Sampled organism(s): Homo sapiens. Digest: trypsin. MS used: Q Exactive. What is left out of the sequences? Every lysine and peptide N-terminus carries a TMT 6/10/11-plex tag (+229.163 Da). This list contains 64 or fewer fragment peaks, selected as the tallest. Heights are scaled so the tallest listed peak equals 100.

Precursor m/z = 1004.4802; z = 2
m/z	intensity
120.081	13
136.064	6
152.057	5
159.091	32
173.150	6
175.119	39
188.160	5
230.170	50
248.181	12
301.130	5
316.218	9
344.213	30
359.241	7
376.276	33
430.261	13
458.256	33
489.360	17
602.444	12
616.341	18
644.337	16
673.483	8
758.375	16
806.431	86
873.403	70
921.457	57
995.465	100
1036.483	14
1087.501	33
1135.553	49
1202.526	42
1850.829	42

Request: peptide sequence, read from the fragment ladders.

The precursor appears at m/z 1004.4802 with charge 2+; its neutral mass is 2006.946 Da.

y ladder (C-terminus first), start = water + proton (19.018):
y1 175.119: +156.101 = R
y3 359.241: +184.122 = a gap (could be A + L/I, in either order)
y? 806.431: +447.190 = a gap that this step does not resolve
y? 921.457: +115.026 = D
y? 1036.483: +115.026 = D
y? 1135.553: +99.070 = V
Beyond the last y ion, up to the whole peptide (MH+): 872.40 = a gap that this step does not resolve

The b series goes from the N-terminus, and its starting value is a proton (1.007):
b1 344.213: +343.206 = N with the terminal +229.16
b2 458.256: +114.043 = N
b3 644.337: +186.081 = W
b4 758.375: +114.038 = N
b5 873.403: +115.028 = D
b7 1087.501: +214.098 = a gap (could be D + V, in either order)
b8 1202.526: +115.025 = D

Together the steps give NNWNDVDD(447.190 Da)(184.122 Da)R, with each open stretch written as its mass.

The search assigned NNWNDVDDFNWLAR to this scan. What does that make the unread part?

FNW weighs 447.191, for the gap of 447.190.
LA weighs 184.121, for the gap of 184.122.
The whole peptide comes to 2006.944 Da, against 2006.946 measured.

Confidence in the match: 0.99
Peak annotations:
175.119	y1
359.241	y3
806.431	y6
921.457	y7
1036.483	y8
1135.553	y9
344.213	b1
458.256	b2
644.337	b3
758.375	b4
873.403	b5
1087.501	b7
1202.526	b8
316.218	a1
430.261	a2
616.341	a3
995.465	prec-H2O^2+
301.130	internal NW
120.081	F immonium
159.091	W immonium
230.170	tag ion